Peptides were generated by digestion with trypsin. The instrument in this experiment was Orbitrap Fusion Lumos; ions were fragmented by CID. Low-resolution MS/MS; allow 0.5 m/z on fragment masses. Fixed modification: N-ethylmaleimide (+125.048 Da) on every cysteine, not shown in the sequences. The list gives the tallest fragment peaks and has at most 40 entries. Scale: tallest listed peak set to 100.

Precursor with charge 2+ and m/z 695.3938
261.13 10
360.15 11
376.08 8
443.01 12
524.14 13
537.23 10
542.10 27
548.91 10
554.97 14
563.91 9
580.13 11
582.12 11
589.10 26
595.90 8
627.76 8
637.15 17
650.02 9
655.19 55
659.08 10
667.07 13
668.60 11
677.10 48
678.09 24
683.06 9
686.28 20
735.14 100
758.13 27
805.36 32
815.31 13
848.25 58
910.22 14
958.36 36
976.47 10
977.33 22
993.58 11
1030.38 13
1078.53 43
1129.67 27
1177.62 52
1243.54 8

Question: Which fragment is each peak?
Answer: 261.13 [y(2)], 360.15 [y(3)], 524.14 [b(5)-H2O], 542.10 [b(5)], 589.10 [y(10)++], 637.15 [b(6)-H2O], 655.19 [b(6)], 686.28 [parent-H2O++], 735.14 [y(6)], 848.25 [y(7)], 977.33 [y(8)], 1030.38 [b(9)], 1078.53 [y(9)], 1129.67 [b(10)], 1177.62 [y(10)], 1243.54 [b(11)]

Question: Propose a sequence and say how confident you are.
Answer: IVVTELPFMVNK
ID confidence: almost certain

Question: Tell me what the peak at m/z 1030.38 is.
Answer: The peak at m/z 1030.38 comes from b(9), that is, the first 9 residues (IVVTELPFM), charge 1+.